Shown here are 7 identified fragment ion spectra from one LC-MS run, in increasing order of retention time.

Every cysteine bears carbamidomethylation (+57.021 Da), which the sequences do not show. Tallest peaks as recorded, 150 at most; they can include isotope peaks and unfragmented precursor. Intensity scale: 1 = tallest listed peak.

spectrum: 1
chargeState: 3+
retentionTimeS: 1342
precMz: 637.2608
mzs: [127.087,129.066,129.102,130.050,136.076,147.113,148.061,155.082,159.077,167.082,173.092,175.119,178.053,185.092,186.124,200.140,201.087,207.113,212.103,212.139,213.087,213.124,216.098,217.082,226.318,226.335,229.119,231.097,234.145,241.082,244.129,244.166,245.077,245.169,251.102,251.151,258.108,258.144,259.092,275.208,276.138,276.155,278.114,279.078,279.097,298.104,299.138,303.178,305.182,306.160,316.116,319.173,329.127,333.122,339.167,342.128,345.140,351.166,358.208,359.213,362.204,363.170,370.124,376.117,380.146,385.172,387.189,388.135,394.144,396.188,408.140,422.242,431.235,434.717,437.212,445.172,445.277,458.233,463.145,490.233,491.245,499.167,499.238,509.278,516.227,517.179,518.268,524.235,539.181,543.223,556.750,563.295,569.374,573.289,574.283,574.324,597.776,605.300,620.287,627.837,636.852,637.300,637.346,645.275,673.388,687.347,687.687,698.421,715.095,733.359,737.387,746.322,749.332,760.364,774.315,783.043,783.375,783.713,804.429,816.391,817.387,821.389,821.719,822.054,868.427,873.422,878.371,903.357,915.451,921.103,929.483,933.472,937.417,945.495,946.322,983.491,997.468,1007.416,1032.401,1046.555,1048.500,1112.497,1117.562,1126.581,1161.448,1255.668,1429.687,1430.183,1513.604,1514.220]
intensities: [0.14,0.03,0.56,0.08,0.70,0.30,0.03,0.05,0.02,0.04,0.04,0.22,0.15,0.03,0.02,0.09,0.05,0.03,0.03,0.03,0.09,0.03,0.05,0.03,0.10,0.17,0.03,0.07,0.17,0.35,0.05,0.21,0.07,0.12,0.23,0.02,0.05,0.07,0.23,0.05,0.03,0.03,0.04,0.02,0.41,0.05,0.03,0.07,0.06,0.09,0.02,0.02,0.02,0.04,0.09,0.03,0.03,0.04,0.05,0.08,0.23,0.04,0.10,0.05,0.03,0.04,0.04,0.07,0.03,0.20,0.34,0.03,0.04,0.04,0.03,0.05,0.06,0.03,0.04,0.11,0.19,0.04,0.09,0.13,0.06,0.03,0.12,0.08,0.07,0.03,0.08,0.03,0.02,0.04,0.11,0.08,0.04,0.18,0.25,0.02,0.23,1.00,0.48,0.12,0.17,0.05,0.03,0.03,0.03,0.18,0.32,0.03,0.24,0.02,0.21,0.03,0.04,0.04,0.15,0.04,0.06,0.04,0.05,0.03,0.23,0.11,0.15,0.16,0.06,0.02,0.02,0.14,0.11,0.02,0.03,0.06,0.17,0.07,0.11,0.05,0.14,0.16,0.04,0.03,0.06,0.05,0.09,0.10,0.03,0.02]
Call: KEEEEEEEEEEEGASK 99%
Calculated mass: 1908.7596 Da | Protein match: Internexin neuronal intermediate filament protein, alpha (Ina, G3V8Q2) | Location: 448-463
Annotated peaks: 129.10 is y(1)-H2O, 147.11 is y(1), 620.29 is y(6), 749.33 is y(7), 362.20 is y(4), 774.32 is b(6), 491.25 is y(5), 234.15 is y(2), 903.36 is b(7), 878.37 is y(8), 645.28 is b(5), 1032.40 is b(8), 370.12 is int. EEE-H2O, 1007.42 is y(9), 258.14 is b(2), 388.14 is int. EEE, 516.23 is b(4), 305.18 is y(3), 1161.45 is b(9), 216.10 is int. GAS, 298.10 is int. EEG-H2O, 258.11 is int. EGA, 173.09 is y(4)-NH3^2, 387.19 is b(3), 746.32 is a(6), 345.14 is int. EGAS, 185.09 is b(3)-H2O^2, 517.18 is int. EEEE, 316.12 is int. EEG

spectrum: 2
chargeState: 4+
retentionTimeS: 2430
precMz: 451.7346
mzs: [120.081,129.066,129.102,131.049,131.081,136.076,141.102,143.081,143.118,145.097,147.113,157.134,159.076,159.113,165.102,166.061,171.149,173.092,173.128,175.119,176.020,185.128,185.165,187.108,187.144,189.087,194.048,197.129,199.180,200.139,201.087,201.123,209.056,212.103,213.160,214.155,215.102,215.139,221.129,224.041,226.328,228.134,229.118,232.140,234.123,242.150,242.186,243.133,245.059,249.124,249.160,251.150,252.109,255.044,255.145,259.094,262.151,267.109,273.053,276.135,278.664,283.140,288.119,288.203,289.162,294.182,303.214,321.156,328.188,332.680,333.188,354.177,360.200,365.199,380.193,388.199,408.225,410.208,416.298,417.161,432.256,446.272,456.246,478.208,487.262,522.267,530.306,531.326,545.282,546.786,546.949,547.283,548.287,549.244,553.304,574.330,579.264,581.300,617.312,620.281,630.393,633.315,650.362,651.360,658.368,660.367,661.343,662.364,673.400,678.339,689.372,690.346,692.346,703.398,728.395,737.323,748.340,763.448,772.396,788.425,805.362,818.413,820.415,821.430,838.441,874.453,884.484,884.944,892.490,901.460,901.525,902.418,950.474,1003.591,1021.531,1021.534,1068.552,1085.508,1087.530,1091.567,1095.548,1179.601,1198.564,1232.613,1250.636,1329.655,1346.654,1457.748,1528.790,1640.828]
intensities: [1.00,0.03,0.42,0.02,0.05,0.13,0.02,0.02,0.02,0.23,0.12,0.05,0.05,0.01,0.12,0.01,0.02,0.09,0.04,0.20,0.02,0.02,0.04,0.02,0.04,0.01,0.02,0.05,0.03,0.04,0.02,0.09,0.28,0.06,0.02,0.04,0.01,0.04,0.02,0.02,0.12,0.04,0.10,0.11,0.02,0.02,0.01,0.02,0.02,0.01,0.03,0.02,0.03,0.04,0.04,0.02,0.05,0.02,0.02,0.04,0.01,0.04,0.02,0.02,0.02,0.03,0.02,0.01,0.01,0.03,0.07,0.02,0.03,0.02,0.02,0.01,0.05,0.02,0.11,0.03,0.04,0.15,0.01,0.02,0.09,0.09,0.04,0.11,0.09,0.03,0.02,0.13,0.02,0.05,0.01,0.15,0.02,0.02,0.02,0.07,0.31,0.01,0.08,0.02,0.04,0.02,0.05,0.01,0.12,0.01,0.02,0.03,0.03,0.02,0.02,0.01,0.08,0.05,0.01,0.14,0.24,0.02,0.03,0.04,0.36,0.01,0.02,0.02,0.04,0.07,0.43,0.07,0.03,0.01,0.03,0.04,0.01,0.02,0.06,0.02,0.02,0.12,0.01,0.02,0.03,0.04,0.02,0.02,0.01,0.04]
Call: FQAKLEHEYIHNFK 99%
Calculated mass: 1802.9104 Da
Annotated peaks: 120.08 is imm. F, 129.10 is y(1)-H2O, 136.08 is imm. Y, 147.11 is y(1), 545.28 is y(4), 1087.53 is y(8), 408.23 is y(3), 658.37 is y(5), 821.43 is y(6), 276.14 is b(2), 1329.66 is y(10), 950.47 is y(7), 690.35 is b(11)-NH3^2, 294.18 is y(2), 1457.75 is y(11), 380.19 is int. LEH, 1198.56 is y(9)-H2O, 1528.79 is y(12)

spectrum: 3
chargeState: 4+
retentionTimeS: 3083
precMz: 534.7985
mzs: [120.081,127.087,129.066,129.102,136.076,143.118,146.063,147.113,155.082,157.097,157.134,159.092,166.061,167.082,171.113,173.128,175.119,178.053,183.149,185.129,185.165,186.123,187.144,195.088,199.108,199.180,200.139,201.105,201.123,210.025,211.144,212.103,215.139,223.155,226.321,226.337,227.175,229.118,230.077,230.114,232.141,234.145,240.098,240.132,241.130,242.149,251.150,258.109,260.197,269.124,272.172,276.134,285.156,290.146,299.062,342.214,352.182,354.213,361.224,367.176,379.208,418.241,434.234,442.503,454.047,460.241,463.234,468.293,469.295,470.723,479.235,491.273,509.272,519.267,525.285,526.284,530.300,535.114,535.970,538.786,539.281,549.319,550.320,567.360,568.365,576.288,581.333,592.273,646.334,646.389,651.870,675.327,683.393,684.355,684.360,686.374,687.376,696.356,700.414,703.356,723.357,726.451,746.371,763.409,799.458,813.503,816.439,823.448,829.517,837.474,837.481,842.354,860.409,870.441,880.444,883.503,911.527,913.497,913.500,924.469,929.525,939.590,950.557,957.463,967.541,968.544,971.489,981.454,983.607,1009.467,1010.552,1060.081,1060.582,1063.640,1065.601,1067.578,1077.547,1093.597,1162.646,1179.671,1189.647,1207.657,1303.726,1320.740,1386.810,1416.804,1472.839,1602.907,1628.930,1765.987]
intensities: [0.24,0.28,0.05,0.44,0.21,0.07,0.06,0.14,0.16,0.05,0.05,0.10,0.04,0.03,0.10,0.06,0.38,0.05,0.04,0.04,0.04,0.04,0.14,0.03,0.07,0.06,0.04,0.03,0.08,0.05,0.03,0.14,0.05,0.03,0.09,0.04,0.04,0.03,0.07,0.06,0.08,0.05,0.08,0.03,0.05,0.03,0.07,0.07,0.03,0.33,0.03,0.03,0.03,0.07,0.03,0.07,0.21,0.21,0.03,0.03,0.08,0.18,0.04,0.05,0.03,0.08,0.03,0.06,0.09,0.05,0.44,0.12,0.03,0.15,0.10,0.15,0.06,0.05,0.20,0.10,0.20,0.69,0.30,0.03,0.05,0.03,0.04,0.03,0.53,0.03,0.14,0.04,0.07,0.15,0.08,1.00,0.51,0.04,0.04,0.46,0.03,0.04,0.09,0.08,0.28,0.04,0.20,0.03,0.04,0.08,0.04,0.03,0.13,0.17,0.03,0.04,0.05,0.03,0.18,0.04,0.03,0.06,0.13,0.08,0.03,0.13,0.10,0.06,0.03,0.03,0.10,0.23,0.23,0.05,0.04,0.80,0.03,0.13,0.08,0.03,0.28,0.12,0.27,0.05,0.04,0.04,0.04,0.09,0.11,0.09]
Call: QEIHYARPVIILGPMKDR 99%
Calculated mass: 2135.1674 Da | Protein match: Disks large homolog 3 (Dlg3, Q62936) | Location: 654-671
Annotated peaks: 646.33 is y(5), 703.36 is y(6), 175.12 is y(1), 1189.65 is b(10)-H2O, 1303.73 is b(11)-NH3, 136.08 is imm. Y, 352.18 is y(6)^2, 816.44 is y(7), 539.28 is b(9)-NH3^2, 418.24 is y(3), 651.87 is b(11)-H2O^2, 1207.66 is b(10), 1628.93 is y(14), 538.79 is b(9)-H2O^2, 1765.99 is y(15), 240.10 is b(2)-H2O, 258.11 is b(2), 290.15 is y(2), 530.30 is parent-H2O^4, 230.11 is a(2), 1320.74 is b(11), 1472.84 is b(13)-H2O, 883.50 is y(15)^2, 1416.80 is b(12)-NH3, 1077.55 is b(9)-NH3, 1179.67 is a(10), 929.53 is y(8), 880.44 is b(7)-H2O

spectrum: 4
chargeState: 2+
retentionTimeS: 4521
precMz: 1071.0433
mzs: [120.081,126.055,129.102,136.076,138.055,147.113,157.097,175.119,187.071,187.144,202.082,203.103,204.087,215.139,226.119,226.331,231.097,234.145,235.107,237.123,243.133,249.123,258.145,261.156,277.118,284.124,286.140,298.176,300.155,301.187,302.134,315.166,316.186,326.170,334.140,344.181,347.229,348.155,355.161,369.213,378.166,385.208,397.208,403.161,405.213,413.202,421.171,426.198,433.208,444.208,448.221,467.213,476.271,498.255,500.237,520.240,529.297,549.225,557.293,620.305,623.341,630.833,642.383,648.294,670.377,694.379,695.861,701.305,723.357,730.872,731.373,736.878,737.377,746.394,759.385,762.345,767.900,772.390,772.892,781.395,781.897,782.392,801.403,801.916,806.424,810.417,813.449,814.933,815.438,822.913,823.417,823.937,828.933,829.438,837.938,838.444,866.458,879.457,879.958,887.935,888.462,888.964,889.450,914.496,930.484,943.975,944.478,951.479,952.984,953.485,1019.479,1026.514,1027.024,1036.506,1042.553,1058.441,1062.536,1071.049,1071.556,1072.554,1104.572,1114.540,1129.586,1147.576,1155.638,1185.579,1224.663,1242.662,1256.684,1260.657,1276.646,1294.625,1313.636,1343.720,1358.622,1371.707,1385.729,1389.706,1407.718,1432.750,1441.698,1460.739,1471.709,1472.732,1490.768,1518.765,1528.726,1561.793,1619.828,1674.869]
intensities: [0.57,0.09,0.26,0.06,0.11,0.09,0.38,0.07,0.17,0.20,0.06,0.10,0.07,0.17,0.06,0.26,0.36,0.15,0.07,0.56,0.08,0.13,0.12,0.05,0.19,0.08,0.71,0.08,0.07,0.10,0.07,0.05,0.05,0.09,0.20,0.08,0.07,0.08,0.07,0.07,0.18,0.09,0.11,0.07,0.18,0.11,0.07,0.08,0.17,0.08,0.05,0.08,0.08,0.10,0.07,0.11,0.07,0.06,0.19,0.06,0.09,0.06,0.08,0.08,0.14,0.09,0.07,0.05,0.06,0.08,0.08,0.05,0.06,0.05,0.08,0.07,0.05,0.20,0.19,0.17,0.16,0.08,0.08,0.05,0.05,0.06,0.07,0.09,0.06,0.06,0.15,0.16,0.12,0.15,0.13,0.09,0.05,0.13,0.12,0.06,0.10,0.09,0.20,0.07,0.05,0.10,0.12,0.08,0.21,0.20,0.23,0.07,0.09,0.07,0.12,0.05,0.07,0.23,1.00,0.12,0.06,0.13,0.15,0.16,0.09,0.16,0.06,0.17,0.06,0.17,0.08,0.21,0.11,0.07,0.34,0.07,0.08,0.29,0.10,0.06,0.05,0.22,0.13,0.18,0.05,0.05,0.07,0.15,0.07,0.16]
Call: VGEFSGANKEKLEATITEFA 99%
Calculated mass: 2140.0688 Da
Annotated peaks: 286.14 is b(3), 120.08 is imm. F, 237.12 is y(2), 157.10 is b(2), 231.10 is int. TE, 1389.71 is b(13), 129.10 is a(2), 1019.48 is b(10), 1071.05 is parent^2, 1460.74 is b(14), 952.98 is b(18)^2, 187.14 is int. TI-CO, 953.49 is b(18)^2 M+1, 334.14 is int. GEF, 772.39 is b(15)-H2O^2, 277.12 is int. EF, 772.89 is b(15)-H2O^2 M+1, 378.17 is int. TEF, 405.21 is a(4), 781.40 is b(15)^2, 433.21 is b(4), 215.14 is int. TI, 187.07 is int. GE, 1260.66 is b(12), 1674.87 is b(16), 1147.58 is b(11), 781.90 is b(15)^2 M+1, 829.44 is b(16)-H2O^2 M+1, 1561.79 is b(15), 837.94 is b(16)^2, 249.12 is int. EF-CO, 879.46 is b(17)-H2O^2, 258.15 is a(3), 879.96 is b(17)-H2O^2 M+1, 828.93 is b(16)-H2O^2, 944.48 is b(18)-H2O^2 M+1, 520.24 is b(5), 888.46 is b(17)^2, 203.10 is int. TE-CO, 943.98 is b(18)-H2O^2, 888.96 is b(17)^2 M+1, 1027.02 is b(19)^2 M+1, 838.44 is b(16)^2 M+1, 326.17 is int. ITE-H2O, 348.16 is y(3)-H2O, 730.87 is b(14)^2, 731.37 is b(14)^2 M+1, 284.12 is int. EAT-H2O, 467.21 is y(4), 782.39 is b(15)^2 M+2, 344.18 is int. ITE, 298.18 is int. TIT-H2O, 243.13 is int. LE, 648.29 is b(7), 1026.51 is b(19)^2, 235.11 is int. FS, 762.35 is b(8), 1062.54 is parent-NH3^2, 421.17 is int. GEFS, 302.13 is int. EAT, 620.31 is a(7), 630.83 is b(12)^2, 1432.75 is a(14), 316.19 is int. TIT

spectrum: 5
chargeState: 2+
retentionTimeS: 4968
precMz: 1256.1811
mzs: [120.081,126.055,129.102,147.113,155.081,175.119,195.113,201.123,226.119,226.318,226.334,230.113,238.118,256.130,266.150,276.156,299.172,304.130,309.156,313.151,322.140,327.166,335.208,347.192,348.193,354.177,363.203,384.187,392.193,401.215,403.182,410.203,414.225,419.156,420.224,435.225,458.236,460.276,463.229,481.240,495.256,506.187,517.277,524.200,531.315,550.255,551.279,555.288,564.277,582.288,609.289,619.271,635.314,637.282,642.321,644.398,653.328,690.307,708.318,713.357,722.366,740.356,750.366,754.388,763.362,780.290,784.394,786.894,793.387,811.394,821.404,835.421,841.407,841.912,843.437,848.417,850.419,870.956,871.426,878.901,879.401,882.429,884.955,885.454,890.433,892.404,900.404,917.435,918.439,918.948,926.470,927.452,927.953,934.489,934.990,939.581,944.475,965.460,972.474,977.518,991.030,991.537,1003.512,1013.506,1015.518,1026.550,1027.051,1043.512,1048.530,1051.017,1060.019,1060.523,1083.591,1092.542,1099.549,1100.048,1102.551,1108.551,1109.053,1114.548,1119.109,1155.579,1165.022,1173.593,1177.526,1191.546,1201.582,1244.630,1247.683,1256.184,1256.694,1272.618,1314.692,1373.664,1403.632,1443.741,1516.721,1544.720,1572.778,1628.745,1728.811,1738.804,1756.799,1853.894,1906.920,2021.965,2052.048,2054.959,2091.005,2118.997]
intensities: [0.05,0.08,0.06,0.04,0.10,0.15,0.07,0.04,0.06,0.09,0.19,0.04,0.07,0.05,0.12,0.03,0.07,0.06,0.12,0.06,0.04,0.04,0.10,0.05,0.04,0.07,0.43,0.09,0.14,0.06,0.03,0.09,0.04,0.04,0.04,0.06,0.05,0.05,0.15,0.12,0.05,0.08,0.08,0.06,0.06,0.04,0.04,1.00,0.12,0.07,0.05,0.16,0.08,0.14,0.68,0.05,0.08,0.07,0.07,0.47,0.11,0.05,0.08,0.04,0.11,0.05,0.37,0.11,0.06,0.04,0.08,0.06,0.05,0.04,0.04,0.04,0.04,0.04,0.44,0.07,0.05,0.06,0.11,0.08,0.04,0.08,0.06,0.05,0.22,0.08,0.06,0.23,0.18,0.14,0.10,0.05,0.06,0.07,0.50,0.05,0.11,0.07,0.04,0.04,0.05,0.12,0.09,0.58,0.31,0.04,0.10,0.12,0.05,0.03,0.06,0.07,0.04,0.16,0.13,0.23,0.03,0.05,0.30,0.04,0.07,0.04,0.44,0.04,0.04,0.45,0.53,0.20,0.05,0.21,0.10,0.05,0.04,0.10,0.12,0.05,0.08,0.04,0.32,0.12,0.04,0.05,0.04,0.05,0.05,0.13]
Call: AWRHPDEPVLLEEPVVLALAEK 90%
Calculated mass: 2510.3533 Da | Protein match: Aldo-keto reductase family 1 member A1 (Akr1a1, P51635) | Location: 219-240
Annotated peaks: 1256.69 is parent^2 M+1, 1256.18 is parent^2, 934.49 is b(16)^2, 1572.78 is b(13), 1026.55 is b(18)^2, 763.36 is b(6), 786.89 is b(13)^2, 884.96 is b(15)^2, 991.03 is b(17)^2, 722.37 is b(12)^2, 934.99 is b(16)^2 M+1, 1027.05 is b(18)^2 M+1, 885.45 is b(15)^2 M+1, 892.40 is b(7), 991.54 is b(17)^2 M+1, 835.42 is b(14)^2, 129.10 is y(1)-H2O, 531.32 is y(5), 644.40 is y(6), 347.19 is y(3), 1443.74 is b(12), 1314.69 is b(11), 939.58 is y(9), 460.28 is y(4), 147.11 is y(1), 414.23 is b(3), 551.28 is b(4), 276.16 is y(2), 1119.11 is y(20)-NH3^2

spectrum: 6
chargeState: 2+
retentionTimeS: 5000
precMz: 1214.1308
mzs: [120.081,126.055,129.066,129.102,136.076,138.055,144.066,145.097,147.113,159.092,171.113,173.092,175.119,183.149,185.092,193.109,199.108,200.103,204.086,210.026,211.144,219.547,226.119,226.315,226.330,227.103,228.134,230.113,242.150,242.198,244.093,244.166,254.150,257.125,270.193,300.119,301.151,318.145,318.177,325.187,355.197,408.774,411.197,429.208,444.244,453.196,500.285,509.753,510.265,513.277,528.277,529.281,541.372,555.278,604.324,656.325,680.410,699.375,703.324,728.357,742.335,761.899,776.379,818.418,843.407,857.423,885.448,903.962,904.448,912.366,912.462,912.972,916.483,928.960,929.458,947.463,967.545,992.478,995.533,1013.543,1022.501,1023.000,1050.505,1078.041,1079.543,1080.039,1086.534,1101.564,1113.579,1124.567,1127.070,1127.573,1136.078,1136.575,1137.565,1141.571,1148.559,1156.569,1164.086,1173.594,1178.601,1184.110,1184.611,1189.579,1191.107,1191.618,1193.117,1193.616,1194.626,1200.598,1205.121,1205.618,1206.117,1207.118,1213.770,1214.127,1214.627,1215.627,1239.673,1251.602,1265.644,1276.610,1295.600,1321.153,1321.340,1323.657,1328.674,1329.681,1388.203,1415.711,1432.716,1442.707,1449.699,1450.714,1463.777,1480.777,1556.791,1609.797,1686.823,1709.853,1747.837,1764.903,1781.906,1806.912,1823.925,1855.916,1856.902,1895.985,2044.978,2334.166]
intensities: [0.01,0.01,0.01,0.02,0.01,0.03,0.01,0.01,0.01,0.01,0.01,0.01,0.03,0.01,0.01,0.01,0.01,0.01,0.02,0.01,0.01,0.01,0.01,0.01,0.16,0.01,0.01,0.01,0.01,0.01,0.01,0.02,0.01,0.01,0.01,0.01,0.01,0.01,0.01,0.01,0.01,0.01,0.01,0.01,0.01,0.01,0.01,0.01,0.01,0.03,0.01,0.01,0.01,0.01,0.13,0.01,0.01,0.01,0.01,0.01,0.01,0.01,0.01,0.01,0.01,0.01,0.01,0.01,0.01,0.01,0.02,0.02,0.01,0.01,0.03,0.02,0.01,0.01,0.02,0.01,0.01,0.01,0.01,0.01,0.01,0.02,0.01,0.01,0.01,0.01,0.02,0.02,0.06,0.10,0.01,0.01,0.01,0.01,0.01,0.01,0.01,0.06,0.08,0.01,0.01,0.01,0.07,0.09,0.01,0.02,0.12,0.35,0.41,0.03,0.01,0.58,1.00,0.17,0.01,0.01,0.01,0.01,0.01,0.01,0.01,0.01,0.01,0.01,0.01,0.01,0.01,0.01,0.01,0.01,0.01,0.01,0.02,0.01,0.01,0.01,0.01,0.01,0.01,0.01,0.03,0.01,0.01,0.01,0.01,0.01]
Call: RIPLAEWESRIEEVDAQMVR 90%
Calculated mass: 2426.2376 Da | Protein match: Cytochrome b-c1 complex subunit 1, mitochondrial (Uqcrc1, Q68FY0) | Location: 423-442
Annotated peaks: 1214.63 is parent^2 M+1, 1214.13 is parent^2, 1206.12 is parent-NH3^2 M+1, 1205.62 is parent-NH3^2, 604.32 is y(5), 1205.12 is parent-H2O^2, 1136.58 is y(19)^2 M+1, 1136.08 is y(19)^2, 1823.93 is b(15), 175.12 is y(1), 929.46 is y(8)-H2O, 912.46 is b(15)^2, 995.53 is b(8), 1127.57 is b(19)^2 M+1, 912.97 is b(15)^2 M+1, 947.46 is y(8), 1127.07 is b(19)^2, 1080.04 is y(18)^2 M+1, 680.41 is b(6), 1806.91 is b(15)-NH3, 818.42 is y(7), 1079.54 is y(18)^2, 1432.72 is y(12), 1023.00 is y(17)-NH3^2 M+1, 1189.58 is y(10), 1329.68 is y(11)-NH3 M+1, 159.09 is imm. W, 1328.67 is y(11)-NH3, 1022.50 is y(17)-NH3^2, 200.10 is int. AQ, 903.96 is b(15)-NH3^2, 1480.78 is b(12), 1747.84 is y(14), 1415.71 is y(12)-NH3, 242.20 is a(2), 1463.78 is b(12)-NH3, 270.19 is b(2), 183.15 is int. IP-CO, 211.14 is int. IP
Probable second peptide in the scan: TAGAQVVLNEQELQLWPSDLDKPSSSESLPPGSR (3+, m/z 1212.61): 173.09 is b(2), 230.11 is b(3), 301.15 is b(4), 429.21 is b(5), 513.28 is y(5), 528.28 is b(6), 1556.79 is y(15)

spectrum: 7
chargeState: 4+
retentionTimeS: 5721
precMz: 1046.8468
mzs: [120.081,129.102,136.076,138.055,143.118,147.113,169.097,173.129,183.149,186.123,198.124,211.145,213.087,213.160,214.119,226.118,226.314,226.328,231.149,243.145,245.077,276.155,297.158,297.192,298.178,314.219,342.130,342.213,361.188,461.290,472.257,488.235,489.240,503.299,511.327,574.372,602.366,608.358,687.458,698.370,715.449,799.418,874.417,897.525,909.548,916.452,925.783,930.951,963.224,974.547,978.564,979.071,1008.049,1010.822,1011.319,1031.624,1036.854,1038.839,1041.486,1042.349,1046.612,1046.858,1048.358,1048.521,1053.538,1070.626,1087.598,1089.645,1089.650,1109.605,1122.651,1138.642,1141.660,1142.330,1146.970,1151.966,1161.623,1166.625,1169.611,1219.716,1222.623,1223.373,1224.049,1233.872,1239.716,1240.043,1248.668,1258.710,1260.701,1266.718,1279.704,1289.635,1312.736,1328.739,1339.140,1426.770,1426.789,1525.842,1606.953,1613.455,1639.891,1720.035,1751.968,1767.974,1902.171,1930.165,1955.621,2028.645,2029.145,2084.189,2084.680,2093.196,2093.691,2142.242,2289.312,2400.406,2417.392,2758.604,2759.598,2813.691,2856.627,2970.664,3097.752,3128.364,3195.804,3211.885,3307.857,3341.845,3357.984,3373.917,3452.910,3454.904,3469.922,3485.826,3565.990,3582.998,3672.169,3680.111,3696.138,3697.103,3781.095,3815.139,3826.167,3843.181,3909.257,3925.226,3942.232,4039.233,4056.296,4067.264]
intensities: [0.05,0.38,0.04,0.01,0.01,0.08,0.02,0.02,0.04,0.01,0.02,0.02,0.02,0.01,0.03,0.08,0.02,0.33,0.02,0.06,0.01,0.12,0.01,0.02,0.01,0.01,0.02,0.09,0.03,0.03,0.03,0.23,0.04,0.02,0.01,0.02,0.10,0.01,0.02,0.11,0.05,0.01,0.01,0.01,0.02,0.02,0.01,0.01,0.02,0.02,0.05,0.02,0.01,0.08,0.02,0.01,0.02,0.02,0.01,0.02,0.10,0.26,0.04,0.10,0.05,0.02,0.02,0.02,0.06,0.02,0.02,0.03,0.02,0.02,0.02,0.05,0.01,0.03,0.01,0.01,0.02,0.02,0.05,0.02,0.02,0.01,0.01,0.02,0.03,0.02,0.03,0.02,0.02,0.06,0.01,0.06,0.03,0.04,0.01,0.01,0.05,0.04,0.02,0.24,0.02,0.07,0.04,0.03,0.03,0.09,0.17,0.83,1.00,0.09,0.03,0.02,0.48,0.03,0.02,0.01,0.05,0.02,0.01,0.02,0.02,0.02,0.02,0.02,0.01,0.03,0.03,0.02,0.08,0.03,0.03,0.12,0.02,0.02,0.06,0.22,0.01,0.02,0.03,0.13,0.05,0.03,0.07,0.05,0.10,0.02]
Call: KNVFIIGATNRPDIIDPAILRPGRLDQLIYIPLPDEK 90%
Calculated mass: 4183.3521 Da | Protein match: Transitional endoplasmic reticulum ATPase (Vcp, P46462) | Location: 615-651
Annotated peaks: 2417.39 is y(21), 129.10 is y(1)-H2O, 1767.97 is b(16), 488.24 is y(4), 3697.10 is b(33), 3843.18 is y(34), 3583.00 is y(32), 276.16 is y(2), 698.37 is y(6), 4056.30 is y(36), 602.37 is b(5), 342.21 is b(3), 3469.92 is y(31), 147.11 is y(1), 226.12 is b(2)-NH3, 3942.23 is y(35), 243.15 is b(2), 1328.74 is y(11), 3696.14 is y(33), 4039.23 is y(36)-NH3, 715.45 is b(6), 3909.26 is b(35), 2856.63 is b(26), 120.08 is imm. F, 489.24 is y(4) M+1, 183.15 is int. IP-CO, 136.08 is imm. Y, 3452.91 is y(31)-NH3, 1426.79 is b(13), 2029.15 is y(36)^2 M+1, 3925.23 is y(35)-NH3, 3565.99 is b(32)-H2O, 214.12 is int. NV, 472.26 is b(4)-NH3, 361.19 is int. NVF, 3373.92 is b(30), 2758.60 is y(24), 2028.65 is y(36)^2, 3826.17 is y(34)-NH3, 574.37 is a(5), 342.13 is int. PDE, 1266.72 is y(22)^2, 687.46 is a(6), 213.09 is int. PD, 3680.11 is b(33)-NH3, 3341.85 is y(29), 2759.60 is y(24) M+1, 1042.35 is parent-H2O^4, 169.10 is int. PA, 1751.97 is y(15)-H2O, 211.15 is int. IP, 2970.66 is y(26), 1087.60 is y(9), 314.22 is a(3), 186.12 is int. NV-CO, 3097.75 is b(28), 245.08 is int. DE

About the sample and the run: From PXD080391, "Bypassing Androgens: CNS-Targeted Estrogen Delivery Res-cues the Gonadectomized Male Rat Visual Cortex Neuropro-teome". The sample material stems from Rattus norvegicus. Experimental condition: strain: Brown Norway; material: visual cortex; treatment: orchiectomy. Protein cleavage by trypsin. What were the spectra measured on? Orbitrap Exploris 480.